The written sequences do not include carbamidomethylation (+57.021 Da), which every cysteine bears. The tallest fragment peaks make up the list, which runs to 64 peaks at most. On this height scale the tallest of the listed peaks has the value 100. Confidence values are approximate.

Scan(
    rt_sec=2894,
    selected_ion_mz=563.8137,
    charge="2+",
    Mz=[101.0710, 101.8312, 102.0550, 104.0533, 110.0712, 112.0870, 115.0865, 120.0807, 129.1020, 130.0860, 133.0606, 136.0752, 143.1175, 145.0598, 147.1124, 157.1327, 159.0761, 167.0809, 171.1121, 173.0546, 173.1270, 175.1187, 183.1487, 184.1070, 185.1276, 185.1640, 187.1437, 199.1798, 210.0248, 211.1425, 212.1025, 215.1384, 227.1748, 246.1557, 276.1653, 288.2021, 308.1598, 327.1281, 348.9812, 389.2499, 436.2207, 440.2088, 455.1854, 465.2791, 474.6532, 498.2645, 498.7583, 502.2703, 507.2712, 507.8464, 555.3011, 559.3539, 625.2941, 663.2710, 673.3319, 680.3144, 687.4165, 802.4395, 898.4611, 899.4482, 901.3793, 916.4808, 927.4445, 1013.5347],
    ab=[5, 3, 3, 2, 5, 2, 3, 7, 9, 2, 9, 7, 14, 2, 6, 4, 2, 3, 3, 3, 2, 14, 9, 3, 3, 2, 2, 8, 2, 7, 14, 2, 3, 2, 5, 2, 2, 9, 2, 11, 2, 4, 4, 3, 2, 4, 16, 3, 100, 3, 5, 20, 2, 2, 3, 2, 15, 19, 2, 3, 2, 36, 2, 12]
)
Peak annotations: 101.07 imm Q | 112.09 imm R-NH3 | 143.12 int GI-CO | 171.11 int GI | 175.12 y1 | 183.15 a2 | 184.11 int PN-CO | 187.14 int IT-CO | 199.18 int II-CO | 211.14 b2 | 212.10 int PN | 215.14 int IT | 227.17 int II | 276.17 y2 | 308.16 b3-NH3 | 327.13 int PND | 389.25 y3 | 440.21 b4 | 455.19 int PNDQ | 498.26 y9-H2O^2 | 498.76 y9-NH3^2 | 507.27 y9^2 | 555.30 prec-NH3^2 | 559.35 y5 | 625.29 b6 | 687.42 y6 | 802.44 y7 | 899.45 y8-NH3 | 916.48 y8 | 1013.53 y9
Peptide call: LPNDQGIITR 99%
Monoisotopic mass: 1125.6142 Da
Share of listed intensity explained: 77%
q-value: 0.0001
From protein: Glycosyltransferase (AXG93_900s1010, A0A176W4K2)
Residues: 438-447
Protein's organism: Marchantia polymorpha
Measured neutral mass: 1125.613 Da
Order not shown by the fragments: none

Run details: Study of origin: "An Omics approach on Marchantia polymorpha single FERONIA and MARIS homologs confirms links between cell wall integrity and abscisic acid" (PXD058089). Sample origin: Marchantia polymorpha. The sample: run type: fraction series; material: thallus with rhizoids; pooled conditions: Tak-1, Tak-2, Mpfer-1, Mpmri-1; extract: strong cation exchange fractionation; fraction: SCX fraction 7. For digestion, trypsin was used. For these measurements the instrument was Q Exactive Plus and fragmentation was done by HCD.